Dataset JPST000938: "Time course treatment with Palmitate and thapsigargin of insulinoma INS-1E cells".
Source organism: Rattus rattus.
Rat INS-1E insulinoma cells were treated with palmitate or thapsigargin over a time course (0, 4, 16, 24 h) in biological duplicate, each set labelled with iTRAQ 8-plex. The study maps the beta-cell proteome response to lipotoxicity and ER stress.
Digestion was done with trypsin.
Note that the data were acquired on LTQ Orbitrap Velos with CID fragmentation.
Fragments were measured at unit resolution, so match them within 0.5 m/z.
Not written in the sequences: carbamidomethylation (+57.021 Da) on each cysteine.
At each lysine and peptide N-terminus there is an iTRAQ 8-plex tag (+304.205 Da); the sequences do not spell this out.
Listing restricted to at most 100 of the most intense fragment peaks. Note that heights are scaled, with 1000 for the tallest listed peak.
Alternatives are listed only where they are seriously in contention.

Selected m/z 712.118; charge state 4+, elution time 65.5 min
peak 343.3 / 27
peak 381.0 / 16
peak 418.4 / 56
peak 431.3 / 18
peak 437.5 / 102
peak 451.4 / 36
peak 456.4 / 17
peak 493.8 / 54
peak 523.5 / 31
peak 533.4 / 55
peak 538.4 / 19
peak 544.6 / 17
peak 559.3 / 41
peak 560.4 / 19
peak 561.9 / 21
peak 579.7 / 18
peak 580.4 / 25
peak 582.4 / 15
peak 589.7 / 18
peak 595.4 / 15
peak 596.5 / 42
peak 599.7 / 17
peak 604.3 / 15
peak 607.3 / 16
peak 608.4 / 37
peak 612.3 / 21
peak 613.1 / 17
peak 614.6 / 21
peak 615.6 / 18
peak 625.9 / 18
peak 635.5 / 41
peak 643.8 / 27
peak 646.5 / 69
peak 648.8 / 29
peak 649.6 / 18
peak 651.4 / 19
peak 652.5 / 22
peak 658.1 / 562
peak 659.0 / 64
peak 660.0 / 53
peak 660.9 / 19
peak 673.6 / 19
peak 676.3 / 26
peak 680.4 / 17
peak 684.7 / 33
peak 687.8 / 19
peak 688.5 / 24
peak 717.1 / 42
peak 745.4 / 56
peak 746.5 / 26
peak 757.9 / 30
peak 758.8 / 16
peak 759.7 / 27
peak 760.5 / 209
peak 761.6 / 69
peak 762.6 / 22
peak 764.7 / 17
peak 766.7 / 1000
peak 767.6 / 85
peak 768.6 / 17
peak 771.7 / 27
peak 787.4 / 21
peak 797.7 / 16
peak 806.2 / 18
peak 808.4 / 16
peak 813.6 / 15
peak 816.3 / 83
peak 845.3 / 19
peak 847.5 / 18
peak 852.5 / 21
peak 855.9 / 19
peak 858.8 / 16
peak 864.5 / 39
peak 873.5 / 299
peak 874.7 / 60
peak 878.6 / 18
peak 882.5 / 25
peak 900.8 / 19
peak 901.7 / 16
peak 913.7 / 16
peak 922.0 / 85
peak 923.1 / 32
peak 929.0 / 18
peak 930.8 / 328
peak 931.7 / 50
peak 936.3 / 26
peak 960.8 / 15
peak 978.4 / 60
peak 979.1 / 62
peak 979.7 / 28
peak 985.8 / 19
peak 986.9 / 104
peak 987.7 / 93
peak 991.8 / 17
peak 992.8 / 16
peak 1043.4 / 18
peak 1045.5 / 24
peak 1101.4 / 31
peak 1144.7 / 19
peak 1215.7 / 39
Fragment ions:
- 559.3: y5+
- 688.5: y6+
- 745.4: y7+
- 882.5: y8+
- 1045.5: y9+
- 717.1: y12++
- 766.7: y13++
- 816.3: y14++
- 930.8: y16++
- 986.9: y17++
- 418.4: b1+
- 533.4: b2+
- 646.5: b3+
- 760.5: b4+
- 437.5: b5++
- 1215.7: b8+
- 658.1: b9++ or y17+++
- 560.4: y5+ iso1
- 746.5: y7+ iso1
- 761.6: b4+ iso1
Top hit: LDINLLDNVVNCLYHGEGAQQR
Confidence: secure, 99%
Next best: nothing close
Modifications: only the fixed ones
Elemental formula: C115[13C]7H197N36[15N]O39S
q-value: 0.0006
From protein: Exportin-1 (Xpo1, Q80U96)
Position in protein: 23-44